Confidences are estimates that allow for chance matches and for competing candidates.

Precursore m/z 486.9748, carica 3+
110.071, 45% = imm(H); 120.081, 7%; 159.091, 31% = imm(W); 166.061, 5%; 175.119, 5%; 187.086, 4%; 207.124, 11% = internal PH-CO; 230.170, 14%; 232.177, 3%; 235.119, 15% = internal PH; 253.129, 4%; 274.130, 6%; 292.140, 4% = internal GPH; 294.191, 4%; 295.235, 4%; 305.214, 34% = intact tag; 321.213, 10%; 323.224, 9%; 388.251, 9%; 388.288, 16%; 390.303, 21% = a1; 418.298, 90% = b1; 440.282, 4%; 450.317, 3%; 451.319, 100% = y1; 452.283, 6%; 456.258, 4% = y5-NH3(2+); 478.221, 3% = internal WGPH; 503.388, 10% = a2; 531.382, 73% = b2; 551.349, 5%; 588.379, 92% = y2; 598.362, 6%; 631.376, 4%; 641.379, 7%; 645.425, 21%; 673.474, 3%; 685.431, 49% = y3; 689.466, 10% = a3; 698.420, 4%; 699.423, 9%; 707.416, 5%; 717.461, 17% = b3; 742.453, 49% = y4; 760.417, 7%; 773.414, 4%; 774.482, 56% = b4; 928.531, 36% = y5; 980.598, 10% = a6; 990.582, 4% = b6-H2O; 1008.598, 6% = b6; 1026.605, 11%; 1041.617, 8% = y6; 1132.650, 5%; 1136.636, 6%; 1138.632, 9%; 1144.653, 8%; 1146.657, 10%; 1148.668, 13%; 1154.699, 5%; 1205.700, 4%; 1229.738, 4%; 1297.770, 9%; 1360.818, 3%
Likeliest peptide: [TMTpro]-LIWGPHK[TMTpro]
Est. probability: 99%
Modifications: a TMTpro tag on the N-terminus and a TMTpro tag on K7 | Elemental formula: C58[13C]14H113N13[15N]4O14 | Monoisotopic mass: 1457.9004 Da | Mass error: +1.5 ppm | Protein match: Protein transport protein Sec31A (Sec31a, Q3UPL0) | Protein positions: 72-78 | Precursor neutral mass: 1457.903 Da | Residues the ladder does not order: none

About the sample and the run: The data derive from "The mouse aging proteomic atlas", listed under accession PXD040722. The sample originates from Mus musculus. Experimental condition: strain: C57BL/6J; genotype: wild type; mixed in run: ages 6, 15, 24 and 30 months. Proteins were digested with trypsin. MS used: Orbitrap Fusion Lumos.